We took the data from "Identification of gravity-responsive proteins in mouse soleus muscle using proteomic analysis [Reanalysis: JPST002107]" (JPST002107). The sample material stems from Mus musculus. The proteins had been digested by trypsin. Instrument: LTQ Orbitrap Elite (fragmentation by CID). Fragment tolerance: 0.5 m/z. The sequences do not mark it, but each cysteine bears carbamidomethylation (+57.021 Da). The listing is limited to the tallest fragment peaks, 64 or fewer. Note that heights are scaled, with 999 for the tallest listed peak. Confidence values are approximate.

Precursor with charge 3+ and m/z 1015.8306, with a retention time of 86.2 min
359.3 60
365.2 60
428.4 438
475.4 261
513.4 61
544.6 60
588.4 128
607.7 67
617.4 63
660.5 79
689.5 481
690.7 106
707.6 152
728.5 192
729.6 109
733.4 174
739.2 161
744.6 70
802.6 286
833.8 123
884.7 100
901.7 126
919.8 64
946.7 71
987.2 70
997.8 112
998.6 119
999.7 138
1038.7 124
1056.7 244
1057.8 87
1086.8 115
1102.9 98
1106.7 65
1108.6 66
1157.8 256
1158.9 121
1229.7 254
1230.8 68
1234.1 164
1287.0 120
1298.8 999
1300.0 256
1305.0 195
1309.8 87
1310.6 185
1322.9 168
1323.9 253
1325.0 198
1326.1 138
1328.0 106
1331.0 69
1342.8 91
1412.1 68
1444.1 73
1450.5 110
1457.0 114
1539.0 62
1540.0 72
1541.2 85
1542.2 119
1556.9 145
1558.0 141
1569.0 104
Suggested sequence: SKIVEYLQSYDEITAM(ox)TGDGVNDAPALK as its M+1 isotope (85%)
Modified residues: oxidation on M16; Formula: C132H210N32O48S; Theoretical neutral mass: 3043.4696 Da; Bond coverage: 7 of 27; Source protein: Sarcoplasmic/endoplasmic reticulum calcium ATPase 1 (Atp2a1, Q8R429); Organism: Mus musculus; Precursor neutral mass: 3044.470 Da (M+1 peak)
Marked peaks: y7 at 728.5 | y9 at 884.7 | y10 at 999.7 | y11 at 1056.7 | y12 at 1157.8 | y15++ at 739.2 | y21++ at 1106.7 | b7 at 833.8 | b13 at 1569.0 | y11-H2O at 1038.7 | a11 at 1298.8 | y4 or b4 at 428.4 | y7 isotope at 729.6 | y11 isotope at 1057.8 | y12 isotope at 1158.9